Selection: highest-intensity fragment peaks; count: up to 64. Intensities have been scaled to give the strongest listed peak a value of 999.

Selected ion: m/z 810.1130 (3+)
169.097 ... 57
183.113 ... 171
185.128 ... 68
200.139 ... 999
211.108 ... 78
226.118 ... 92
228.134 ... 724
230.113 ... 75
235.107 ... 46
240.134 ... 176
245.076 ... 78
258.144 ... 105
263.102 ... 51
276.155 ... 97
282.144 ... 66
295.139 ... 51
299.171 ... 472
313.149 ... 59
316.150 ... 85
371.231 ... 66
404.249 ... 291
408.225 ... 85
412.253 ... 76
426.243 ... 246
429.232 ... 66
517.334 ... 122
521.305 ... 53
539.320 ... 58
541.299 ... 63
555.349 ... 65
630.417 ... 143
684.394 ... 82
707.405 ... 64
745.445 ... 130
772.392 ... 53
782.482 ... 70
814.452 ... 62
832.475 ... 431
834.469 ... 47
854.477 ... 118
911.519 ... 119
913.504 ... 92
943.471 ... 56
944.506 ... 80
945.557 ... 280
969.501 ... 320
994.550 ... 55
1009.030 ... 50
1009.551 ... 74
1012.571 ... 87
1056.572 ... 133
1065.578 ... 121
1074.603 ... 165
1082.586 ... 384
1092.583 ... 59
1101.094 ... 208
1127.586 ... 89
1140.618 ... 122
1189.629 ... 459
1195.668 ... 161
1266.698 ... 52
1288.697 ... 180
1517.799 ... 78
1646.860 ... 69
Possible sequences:
1) NLALEKLETQVDELSDLIKEK - 99%
Molecular formula: C106H182N26O38
Calculated mass: 2427.3108 Da
Precursor error: +2.6 ppm
Matched intensity: 69%
Bond coverage: 17 of 20
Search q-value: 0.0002
Precursor neutral mass: 2427.317 Da
Fragment ions:
  185.128 internal-LA
  200.139 a2+
  211.108 b2-NH3+
  228.134 b2+
  230.113 internal-TQ
  245.076 internal-DE
  258.144 y2-H2O+
  276.155 y2+
  282.144 b3-NH3+
  299.171 b3+
  316.150 internal-LSD
  371.231 internal-LEK
  404.249 y3+
  408.225 y7-NH3++
  412.253 b4+
  429.232 internal-LSDL
  517.334 y4+
  541.299 b5+
  630.417 y5+
  745.445 y6+
  782.482 b7+
  832.475 y7+
  911.519 b8+
  945.557 y8+
  994.550 b9-H2O+
  1009.030 y17++
  1012.571 b9+
  1056.572 y18-H2O++
  1065.578 y18++
  1074.603 y9+
  1092.583 y19-NH3++
  1101.094 y19++
  1140.618 b10+
  1189.629 y10+
  1288.697 y11+
  1517.799 y13+

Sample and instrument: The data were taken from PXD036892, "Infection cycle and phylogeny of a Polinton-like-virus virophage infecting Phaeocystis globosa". The sample: method: Q Exactive HF. Enzymatic digestion was performed using trypsin. Fragmentation | HCD.